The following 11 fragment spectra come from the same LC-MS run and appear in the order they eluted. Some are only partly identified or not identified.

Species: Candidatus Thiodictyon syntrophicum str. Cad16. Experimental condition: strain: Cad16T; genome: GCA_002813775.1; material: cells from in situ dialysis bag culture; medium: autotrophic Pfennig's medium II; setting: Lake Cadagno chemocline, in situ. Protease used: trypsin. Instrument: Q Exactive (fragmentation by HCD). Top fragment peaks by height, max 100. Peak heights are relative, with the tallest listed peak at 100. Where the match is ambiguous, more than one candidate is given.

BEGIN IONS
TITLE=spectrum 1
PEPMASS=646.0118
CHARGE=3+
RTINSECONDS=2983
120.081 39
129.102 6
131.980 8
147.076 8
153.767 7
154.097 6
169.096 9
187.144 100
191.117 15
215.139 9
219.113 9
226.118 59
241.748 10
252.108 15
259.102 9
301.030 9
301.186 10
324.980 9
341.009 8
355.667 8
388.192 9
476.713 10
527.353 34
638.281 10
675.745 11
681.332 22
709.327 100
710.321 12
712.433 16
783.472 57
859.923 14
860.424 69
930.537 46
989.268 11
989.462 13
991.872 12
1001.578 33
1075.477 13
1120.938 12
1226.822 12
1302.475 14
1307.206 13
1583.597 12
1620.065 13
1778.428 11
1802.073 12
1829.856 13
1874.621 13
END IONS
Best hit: HNLSQEPQAFAANPAVLK at M+1, probability 90%
Protein match: Arsenical resistance operon transcriptional repressor ArsD (THSYN_14225, A0A2K8U8V4)
Organism: Candidatus Thiodictyon
Ion assignments: 527.353 [y5], 712.433 [y7], 783.472 [y8], 930.537 [y9], 1001.578 [y10], 252.108 [b2], 709.327 [b6], 129.102 [y1-H2O], 681.332 [a6], 120.081 [imm F]

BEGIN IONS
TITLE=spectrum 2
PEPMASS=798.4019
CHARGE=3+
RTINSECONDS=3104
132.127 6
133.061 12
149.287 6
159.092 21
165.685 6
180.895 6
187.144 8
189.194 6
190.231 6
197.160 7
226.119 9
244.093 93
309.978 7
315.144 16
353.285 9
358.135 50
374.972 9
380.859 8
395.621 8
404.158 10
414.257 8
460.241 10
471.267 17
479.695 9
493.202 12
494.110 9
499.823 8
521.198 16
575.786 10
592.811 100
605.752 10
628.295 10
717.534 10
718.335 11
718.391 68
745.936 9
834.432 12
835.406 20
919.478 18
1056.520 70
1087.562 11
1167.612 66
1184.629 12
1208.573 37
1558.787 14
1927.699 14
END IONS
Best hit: AGAAAAVHADPFEPPAPQGPPGGPGR at M+1, probability 60%
Ion assignments: 919.478 [y10], 460.241 [y10++], 1087.562 [y12], 1184.629 [y13], 592.811 [y13++], 835.406 [b10], 1208.573 [b13]

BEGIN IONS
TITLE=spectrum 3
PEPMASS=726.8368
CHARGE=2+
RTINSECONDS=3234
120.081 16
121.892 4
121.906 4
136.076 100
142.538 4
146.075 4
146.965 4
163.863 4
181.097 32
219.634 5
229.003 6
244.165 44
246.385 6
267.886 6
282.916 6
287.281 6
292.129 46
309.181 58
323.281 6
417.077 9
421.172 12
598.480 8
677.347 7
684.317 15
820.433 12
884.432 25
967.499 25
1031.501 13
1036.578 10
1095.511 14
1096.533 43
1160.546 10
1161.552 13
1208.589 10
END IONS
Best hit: YQEFSLAYM(ox)QR at M+1, probability 75%
Ion assignments: 684.317 [y5], 884.432 [y7], 1031.501 [y8], 1160.546 [y9], 292.129 [b2], 421.172 [b3], 820.433 [y7-CH4SO], 967.499 [y8-CH4SO], 120.081 [imm F], 136.076 [imm Y], 1161.552 [y9 13C]

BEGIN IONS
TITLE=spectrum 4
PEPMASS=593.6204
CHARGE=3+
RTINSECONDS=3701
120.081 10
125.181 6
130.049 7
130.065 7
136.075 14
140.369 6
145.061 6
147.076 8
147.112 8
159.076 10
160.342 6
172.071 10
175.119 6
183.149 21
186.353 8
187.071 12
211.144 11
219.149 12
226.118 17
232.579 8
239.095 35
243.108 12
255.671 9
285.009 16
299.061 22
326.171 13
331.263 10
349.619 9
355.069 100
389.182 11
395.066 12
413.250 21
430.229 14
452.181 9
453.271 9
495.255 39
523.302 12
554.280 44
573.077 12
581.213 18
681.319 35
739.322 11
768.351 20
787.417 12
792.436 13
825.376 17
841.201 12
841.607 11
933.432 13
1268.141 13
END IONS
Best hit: PIDLDLGETGSGEGGYAK, probability 90%
Protein match: NAD(P) transhydrogenase subunit alpha part 1 (THSYN_28145, A0A2K8UFU4)
Organism: Candidatus Thiodictyon
Ion assignments: 147.112 [y1], 495.255 [y5], 681.319 [y7], 768.351 [y8], 825.376 [y9], 211.144 [b2], 326.171 [b3], 554.280 [b5], 183.149 [a2], 136.075 [imm Y]

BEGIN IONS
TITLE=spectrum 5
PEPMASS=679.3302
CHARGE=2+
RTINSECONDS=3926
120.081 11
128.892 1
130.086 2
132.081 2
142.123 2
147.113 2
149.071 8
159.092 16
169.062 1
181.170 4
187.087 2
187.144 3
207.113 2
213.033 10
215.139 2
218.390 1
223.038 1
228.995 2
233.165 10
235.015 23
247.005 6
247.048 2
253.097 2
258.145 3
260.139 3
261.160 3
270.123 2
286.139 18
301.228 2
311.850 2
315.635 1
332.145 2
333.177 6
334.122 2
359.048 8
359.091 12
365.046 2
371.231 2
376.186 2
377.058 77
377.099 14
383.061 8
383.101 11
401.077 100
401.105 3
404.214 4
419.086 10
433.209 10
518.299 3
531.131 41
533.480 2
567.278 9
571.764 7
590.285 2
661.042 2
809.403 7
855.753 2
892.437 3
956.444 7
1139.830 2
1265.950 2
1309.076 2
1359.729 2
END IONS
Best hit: ITWM(ox)EIYAGEK at M+1, probability 90%
Protein match: Isocitrate dehydrogenase [NADP] (THSYN_03915, A0A2K8U3R7)
Organism: Candidatus Thiodictyon
Ion assignments: 147.113 [y1], 333.177 [y3], 404.214 [y4], 567.278 [y5], 809.403 [y7], 956.444 [y8], 571.764 [y9++], 215.139 [b2], 130.086 [y1-NH3], 258.145 [y2-H2O], 892.437 [y8-CH4SO], 187.144 [a2], 159.092 [imm W]

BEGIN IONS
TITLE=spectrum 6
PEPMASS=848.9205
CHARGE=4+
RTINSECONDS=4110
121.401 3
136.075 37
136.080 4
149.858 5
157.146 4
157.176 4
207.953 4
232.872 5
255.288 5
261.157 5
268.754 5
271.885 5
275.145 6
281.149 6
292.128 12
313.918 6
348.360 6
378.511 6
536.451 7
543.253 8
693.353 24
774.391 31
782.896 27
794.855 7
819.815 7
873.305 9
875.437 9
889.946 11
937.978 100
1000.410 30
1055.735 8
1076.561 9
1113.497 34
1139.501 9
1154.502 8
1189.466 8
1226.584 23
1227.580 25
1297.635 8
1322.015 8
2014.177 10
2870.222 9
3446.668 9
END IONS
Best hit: GEAGHYQAEGIIYQPGGVGPLDVHATPQTWSR at M+1, probability 90%
Protein match: Uncharacterized protein (THSYN_02180, A0A2K8U2S3)
Organism: Candidatus Thiodictyon
Ion assignments: 275.145 [y4++], 774.391 [y6], 875.437 [y7], 1297.635 [y11], 782.896 [y14++], 937.978 [y18++], 1000.410 [b10], 1113.497 [b11], 1226.584 [b12], 292.128 [int YQ], 136.075 [imm Y], 1227.580 [b12 13C]

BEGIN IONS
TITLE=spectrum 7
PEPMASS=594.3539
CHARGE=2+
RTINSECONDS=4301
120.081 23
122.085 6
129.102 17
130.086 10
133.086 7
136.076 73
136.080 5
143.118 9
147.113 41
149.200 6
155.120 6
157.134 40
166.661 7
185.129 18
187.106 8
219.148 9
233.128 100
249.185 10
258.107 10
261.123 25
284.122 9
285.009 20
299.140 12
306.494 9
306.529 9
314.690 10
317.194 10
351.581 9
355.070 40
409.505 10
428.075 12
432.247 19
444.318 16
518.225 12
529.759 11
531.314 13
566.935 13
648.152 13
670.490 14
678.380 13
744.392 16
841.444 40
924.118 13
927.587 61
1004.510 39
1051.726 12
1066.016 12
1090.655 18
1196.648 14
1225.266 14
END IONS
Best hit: PYEQLLIAIK, probability 98%
Protein match: Pyruvate, phosphate dikinase (THSYN_04510, A0A2K8U4G1)
Organism: Candidatus Thiodictyon
Specificity: one end was not made by the enzyme
Ion assignments: 147.113 [y1], 444.318 [y4], 670.490 [y6], 927.587 [y8], 1090.655 [y9], 261.123 [b2], 518.225 [b4], 744.392 [b6], 129.102 [y1-H2O], 130.086 [y1-NH3], 233.128 [a2], 157.134 [int IA-CO], 185.129 [int IA], 258.107 [int EQ], 136.076 [imm Y]

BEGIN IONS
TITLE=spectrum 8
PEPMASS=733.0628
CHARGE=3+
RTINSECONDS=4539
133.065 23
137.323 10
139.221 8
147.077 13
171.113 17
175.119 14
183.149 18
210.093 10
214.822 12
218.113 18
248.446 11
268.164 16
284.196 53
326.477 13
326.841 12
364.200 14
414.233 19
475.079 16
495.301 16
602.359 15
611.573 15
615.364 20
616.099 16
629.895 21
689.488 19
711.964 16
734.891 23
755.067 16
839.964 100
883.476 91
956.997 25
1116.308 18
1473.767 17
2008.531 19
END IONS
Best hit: GLLM(ox)SPIIEGGDVVEPLRER at M+1, probability 90%
Protein match: DNA-directed RNA polymerase subunit beta' (rpoC, A0A2K8U4H7)
Organism: Candidatus Thiodictyon
Ion assignments: 175.119 [y1], 734.891 [y13++], 839.964 [y15++], 883.476 [y16++], 956.997 [y17++], 171.113 [b2], 284.196 [b3]

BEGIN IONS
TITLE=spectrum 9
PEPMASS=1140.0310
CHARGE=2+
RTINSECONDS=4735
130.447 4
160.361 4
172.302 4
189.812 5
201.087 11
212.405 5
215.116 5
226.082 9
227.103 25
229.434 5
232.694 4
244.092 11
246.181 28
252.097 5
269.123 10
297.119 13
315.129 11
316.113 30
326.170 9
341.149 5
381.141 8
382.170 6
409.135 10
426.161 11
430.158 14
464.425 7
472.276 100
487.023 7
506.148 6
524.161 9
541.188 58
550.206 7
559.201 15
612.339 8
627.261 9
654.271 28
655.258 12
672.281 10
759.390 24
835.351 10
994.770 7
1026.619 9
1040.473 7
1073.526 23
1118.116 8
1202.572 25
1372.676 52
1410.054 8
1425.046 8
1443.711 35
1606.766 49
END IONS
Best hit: ENAEDIYAGIEWQEGTPEVK at M+1, probability 99%
Protein match: Isocitrate dehydrogenase [NADP] (THSYN_03915, A0A2K8U3R7)
Organism: Candidatus Thiodictyon
Ion assignments: 246.181 [y2], 472.276 [y4], 759.390 [y7], 1073.526 [y9], 1202.572 [y10], 1372.676 [y12], 1443.711 [y13], 1606.766 [y14], 244.092 [b2], 315.129 [b3], 559.201 [b5], 672.281 [b6], 835.351 [b7], 612.339 [y6-H2O], 226.082 [b2-H2O], 297.119 [b3-H2O], 426.161 [b4-H2O], 541.188 [b5-H2O], 654.271 [b6-H2O], 655.258 [b6-NH3], 201.087 [int AE], 227.103 [int PE], 316.113 [int AED], 326.170 [int PEV], 430.158 [int NAED]

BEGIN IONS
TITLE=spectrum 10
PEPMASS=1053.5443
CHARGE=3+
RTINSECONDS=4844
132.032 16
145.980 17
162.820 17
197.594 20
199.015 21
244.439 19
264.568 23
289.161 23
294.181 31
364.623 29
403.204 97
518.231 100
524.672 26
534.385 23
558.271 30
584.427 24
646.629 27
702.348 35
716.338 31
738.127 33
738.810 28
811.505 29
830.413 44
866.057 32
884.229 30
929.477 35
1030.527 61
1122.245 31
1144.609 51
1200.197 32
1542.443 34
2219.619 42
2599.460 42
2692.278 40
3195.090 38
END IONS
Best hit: GVLGTEDKPEYNQAAPTLELTVQLADGGNR at M+2, probability 90%
Protein match: DUF4340 domain-containing protein (THSYN_04140, A0A2K8U3S7)
Organism: Candidatus Thiodictyon
Ion assignments: 289.161 [y2], 403.204 [y4], 518.231 [y5], 702.348 [y7], 830.413 [y8], 929.477 [y9], 1030.527 [y10], 716.338 [b13++]

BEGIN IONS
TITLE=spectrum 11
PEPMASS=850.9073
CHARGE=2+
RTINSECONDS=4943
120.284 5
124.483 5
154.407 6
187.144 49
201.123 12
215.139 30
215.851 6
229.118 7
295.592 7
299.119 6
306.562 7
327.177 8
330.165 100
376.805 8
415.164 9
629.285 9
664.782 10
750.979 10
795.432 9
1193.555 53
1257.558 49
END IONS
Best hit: TLDLPM(ox)DALYSTMGR at M+1, probability 35%; or TLDLPMDALYSTM(ox)GR at M+1, probability 25%
The peaks do not settle the modification site.
Ion assignments (top candidate): 1257.558 [y11], 629.285 [y11++], 215.139 [b2], 330.165 [b3], 1193.555 [y11-CH4SO], 187.144 [a2], 201.123 [int LD-CO], 229.118 [int LD]